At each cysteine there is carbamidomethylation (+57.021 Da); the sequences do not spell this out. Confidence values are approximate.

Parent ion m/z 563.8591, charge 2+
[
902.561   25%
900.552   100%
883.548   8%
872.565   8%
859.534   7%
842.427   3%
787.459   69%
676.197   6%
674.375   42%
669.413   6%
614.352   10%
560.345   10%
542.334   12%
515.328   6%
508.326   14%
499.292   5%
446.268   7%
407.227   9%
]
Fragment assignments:
- 446.268: y4
- 674.375: y6 +DL
- 787.459: y7 +L
- 900.552: y8 +L
- 542.334: y5-NH3
Assignment: IILLDLTGIR - strong
Theoretical neutral mass: 1125.7121 Da
Precursor mass error: -7.5 ppm
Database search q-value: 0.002
Protein match: Dynein axonemal heavy chain 12 (Dnah12, Q3V0Q1)
Position in protein: 225-234
Neutral mass: 1125.704 Da
Residues the ladder does not order: D5-L6, T7-R10

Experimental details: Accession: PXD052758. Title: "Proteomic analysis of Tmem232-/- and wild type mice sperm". The analysed material came from Mus musculus. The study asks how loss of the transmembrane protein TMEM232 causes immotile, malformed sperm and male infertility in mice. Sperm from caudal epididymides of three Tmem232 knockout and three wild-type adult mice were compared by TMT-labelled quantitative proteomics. Conditions of this sample: material: sperm from caudal epididymis; time: 8 weeks old; multiplexed genotypes: Tmem232 knockout and wild type. Proteins were subjected to digestion with trypsin. MS used: timsTOF Pro. Peaks come from MaxQuant's processed lists, in which most multiply charged fragments are given as 1+.